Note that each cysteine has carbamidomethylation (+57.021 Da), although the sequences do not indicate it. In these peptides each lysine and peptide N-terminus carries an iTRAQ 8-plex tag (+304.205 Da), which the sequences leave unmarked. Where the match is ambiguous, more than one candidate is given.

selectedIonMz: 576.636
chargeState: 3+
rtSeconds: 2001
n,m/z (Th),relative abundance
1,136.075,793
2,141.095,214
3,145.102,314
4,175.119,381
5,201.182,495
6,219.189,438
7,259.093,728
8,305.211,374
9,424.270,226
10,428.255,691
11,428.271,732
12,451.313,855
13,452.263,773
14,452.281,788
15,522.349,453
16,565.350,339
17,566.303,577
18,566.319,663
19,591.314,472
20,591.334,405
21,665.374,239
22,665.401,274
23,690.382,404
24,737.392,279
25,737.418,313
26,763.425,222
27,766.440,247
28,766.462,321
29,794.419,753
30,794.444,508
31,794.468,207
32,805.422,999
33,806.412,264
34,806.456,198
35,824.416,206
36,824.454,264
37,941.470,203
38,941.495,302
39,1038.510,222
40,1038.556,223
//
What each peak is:
* 136.075 = immonium Y
* 175.119 = y1
* 305.211 = tag ion
* 428.255 = y4
* 452.281 = b1
* 591.334 = y5
* 690.382 = y6
* 737.418 = b4
* 805.422 = y7
* 824.454 = b5
* 1038.556 = b7
Ranked matches:
1. FLGN(deam)SVDVYPVGR, 98%
PTMs: deamidation on N4
Chemical formula: C72[13C]7H122N19[15N]O23
Calculated monoisotopic mass: 1726.9197 Da
Intensity explained: 32%
Bond coverage: 8 of 12
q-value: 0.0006
Observed mass: 1726.886 Da

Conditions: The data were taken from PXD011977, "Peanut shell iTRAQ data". The sample was sourced from Arachis hypogaea. Experimental condition: run type: fraction series; material: shell; extract: high-pH reversed-phase peptide fraction; itraq channels: mixed treatment conditions. The proteins had been digested by trypsin. Data acquired on TripleTOF 5600.